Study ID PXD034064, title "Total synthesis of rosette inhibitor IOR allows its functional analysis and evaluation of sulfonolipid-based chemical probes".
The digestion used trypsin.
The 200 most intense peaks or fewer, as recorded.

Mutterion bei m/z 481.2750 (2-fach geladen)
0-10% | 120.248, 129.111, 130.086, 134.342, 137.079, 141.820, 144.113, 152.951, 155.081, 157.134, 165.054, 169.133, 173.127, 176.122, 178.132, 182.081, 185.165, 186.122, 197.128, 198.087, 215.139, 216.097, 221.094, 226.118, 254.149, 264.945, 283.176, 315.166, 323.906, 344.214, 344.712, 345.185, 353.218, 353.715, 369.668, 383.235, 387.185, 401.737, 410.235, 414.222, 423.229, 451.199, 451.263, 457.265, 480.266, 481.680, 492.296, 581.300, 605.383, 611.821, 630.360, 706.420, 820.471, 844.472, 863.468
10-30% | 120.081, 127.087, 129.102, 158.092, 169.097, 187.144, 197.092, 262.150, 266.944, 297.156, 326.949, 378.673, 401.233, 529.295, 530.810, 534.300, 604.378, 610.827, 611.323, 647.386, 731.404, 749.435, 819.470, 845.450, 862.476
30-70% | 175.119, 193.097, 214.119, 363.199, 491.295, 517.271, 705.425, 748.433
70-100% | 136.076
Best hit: VNTLK[Carbamyl]TSR
Confidence in the match: 90%
Modifications: carbamylation on K5 | Share of listed intensity explained: 33% | Bonds covered: 7 of 7 | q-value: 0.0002
Fragment ions: 158.092 -> y1-NH3 | 175.119 -> y1 | 176.122 -> y1 isotope | 186.122 -> a2 | 197.092 -> b2-NH3 | 214.119 -> b2 | 262.150 -> y2 | 297.156 -> b3-H2O | 315.166 -> b3 | 345.185 -> y3-H2O | 363.199 -> y3 | 423.229 -> y7-NH3^2 | 517.271 -> y4-NH3 | 534.300 -> y4 | 630.360 -> y5-NH3 | 647.386 -> y5 | 731.404 -> y6-NH3 | 748.433 -> y6 | 749.435 -> y6 isotope | 844.472 -> y7-H2O | 845.450 -> y7-NH3 | 862.476 -> y7